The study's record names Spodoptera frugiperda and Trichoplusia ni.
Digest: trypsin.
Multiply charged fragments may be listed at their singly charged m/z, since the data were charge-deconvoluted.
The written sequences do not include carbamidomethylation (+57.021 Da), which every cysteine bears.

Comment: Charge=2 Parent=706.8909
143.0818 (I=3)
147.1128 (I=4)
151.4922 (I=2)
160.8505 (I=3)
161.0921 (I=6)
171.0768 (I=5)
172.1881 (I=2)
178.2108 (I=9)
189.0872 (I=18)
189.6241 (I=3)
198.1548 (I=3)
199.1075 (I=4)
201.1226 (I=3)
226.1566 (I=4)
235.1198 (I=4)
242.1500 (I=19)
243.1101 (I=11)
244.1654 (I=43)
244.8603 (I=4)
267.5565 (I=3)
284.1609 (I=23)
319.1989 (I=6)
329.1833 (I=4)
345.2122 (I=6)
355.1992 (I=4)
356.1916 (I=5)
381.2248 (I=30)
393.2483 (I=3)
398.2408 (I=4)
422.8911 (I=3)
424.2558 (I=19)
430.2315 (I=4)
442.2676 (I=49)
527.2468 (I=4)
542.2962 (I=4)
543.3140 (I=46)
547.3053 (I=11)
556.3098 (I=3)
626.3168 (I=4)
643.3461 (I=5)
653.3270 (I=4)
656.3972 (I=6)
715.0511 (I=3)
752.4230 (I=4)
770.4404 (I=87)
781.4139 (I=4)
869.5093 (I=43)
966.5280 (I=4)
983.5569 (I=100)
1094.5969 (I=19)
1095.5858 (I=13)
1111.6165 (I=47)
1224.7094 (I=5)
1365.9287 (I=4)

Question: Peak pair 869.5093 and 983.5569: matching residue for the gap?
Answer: The gap comes to 114.0476. The residue that fits is asparagine (N), residue mass 114.0429.

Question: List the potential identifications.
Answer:
- TSLQNVNITPTPK (99%)

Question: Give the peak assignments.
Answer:
147.1128: y1
244.1654: y2
345.2122: y3
442.2676: y4
543.3140: y5
656.3972: y6
770.4404: y7
869.5093: y8
983.5569: y9
1111.6165: y10
556.3098: y10^2
1224.7094: y11
189.0872: b2
430.2315: b4
643.3461: b6
226.1566: y2-H2O
424.2558: y4-H2O
752.4230: y7-H2O
966.5280: y9-NH3
1094.5969: y10-NH3
547.3053: y10-H2O^2
171.0768: b2-H2O
284.1609: b3-H2O
527.2468: b5-NH3
626.3168: b6-NH3
161.0921: a2
199.1075: internal TP
201.1226: internal SL
242.1500: internal LQ
243.1101: internal QN
329.1833: internal SLQ
356.1916: internal LQN

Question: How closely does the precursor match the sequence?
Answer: A theoretical m/z of 706.8908 puts the error at +0.1 ppm.

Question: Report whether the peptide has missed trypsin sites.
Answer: No missed sites.

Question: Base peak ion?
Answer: m/z: 983.5569 | Ion: y9 | Description: the last 9 residues (NVNITPTPK), charge 1+

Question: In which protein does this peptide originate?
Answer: Protein lap4 isoform X1 (LOC113496801, A0A7E5VUW9, Trichoplusia ni), residues 1008 to 1020.